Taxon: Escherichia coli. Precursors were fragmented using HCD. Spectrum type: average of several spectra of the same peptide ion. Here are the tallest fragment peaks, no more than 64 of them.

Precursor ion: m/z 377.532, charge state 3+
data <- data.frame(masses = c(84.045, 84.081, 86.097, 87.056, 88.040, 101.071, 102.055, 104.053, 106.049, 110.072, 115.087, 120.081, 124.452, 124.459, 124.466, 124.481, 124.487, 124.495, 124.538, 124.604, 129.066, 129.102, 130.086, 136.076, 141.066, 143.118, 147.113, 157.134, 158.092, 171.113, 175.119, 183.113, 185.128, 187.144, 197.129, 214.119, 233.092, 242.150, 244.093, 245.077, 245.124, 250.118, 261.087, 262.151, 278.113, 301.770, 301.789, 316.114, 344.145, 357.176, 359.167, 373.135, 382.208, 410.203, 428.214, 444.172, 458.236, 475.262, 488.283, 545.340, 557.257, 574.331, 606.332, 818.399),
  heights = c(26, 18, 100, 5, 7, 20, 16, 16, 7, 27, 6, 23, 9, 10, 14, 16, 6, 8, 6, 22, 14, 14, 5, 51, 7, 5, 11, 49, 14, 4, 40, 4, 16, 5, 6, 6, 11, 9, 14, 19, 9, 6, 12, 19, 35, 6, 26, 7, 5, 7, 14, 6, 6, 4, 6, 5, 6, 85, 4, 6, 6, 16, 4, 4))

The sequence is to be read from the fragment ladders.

A neutral mass of 1129.574 Da follows from the precursor at m/z 377.532 with charge 3+.

y series (read from the C-terminus; start 19.018, water plus a proton):
y1 175.119: +156.101 = R
y2 262.151: +87.032 = S
y4 475.262: +213.111 = tentatively G + R, or N + V, order unknown
y5 574.331: +99.069 = V
y7 818.399: +244.068 = tentatively D + E, order unknown
Step from the last y ion to MH+: 312.18 = a gap consistent with R + R

b series | from N-terminus | start H+ (1.007):
b2 185.128: +184.121 = tentatively A + L/I, order unknown
b3 242.150: +57.022 = G
b(n) 428.214: +186.064 = tentatively W, or A + D, or E + G, order unknown
b(n) 557.257: +129.043 = E

Joining the ladders at b 242.150 and y 818.399: 71.04 = A
Joining the ladders at b 428.214 and y 818.399: 115.02 = D

From these steps alone: <184.121>GADEV<213.111>SR.

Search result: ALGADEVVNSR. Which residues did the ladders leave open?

184.121: AL, 184.121 by calculation
213.111: VN, 213.111 by calculation
Peptide mass: 1129.573 Da (calculated).

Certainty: high, 99%
Peak annotations:
- y1, 175.119
- y2, 262.151
- y4, 475.262
- y5, 574.331
- y7, 818.399
- b2, 185.128
- b3, 242.150
- b5, 428.214
- b6, 557.257
- y1-17, 158.092
- y2-17, 245.124
- y3-17, 359.167
- y4-17, 458.236
- b5-18, 410.203
- a2, 157.134
- internal GA-28, 101.071
- internal GA, 129.066
- internal LG-28, 143.118
- internal LG, 171.113
- internal VN, 214.119
- internal GAD, 244.093
- internal DE, 245.077
- internal ADE, 316.114
- internal DEV, 344.145
- internal LGAD, 357.176
- internal GADE, 373.135
- imm(E-18), 84.045
- imm(L/I), 86.097
- imm(N), 87.056
- imm(D), 88.040
- imm(E), 102.055